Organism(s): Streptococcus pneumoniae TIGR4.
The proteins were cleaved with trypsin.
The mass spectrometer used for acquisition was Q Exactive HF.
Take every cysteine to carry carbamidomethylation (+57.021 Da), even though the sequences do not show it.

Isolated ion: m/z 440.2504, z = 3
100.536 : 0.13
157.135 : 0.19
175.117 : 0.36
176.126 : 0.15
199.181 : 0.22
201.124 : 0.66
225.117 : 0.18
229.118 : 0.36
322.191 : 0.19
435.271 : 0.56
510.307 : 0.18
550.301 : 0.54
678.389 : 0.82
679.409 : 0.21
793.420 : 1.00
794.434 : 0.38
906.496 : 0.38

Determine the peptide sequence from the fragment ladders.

Neutral precursor mass: 1317.729 Da, from m/z 440.2504 at charge 3+.

y series from the C-terminal end, starting value H2O + H+ (19.018):
y1 175.117: +156.099 = R
y2 322.191: +147.074 = F
y3 435.271: +113.080 = L/I
y4 550.301: +115.030 = D
y5 678.389: +128.088 = K
y6 793.420: +115.031 = D
y7 906.496: +113.076 = L/I
What is left from the last y ion to MH+: 412.24 = an unresolved gap

Combined: (412.24 Da)LDKDLFR. These steps give only the mass of each gap. L = Leu or Ile.

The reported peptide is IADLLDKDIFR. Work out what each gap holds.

412.24: IADL, 412.232 by calculation
Peptide mass: 1317.729 Da (calculated).

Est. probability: 99%
Labelled peaks: 175.117 = y1; 322.191 = y2; 435.271 = y3; 550.301 = y4; 678.389 = y5; 793.420 = y6; 906.496 = y7; 510.307 = y8++; 157.135 = a2; 201.124 = internal DL-CO; 229.118 = internal DL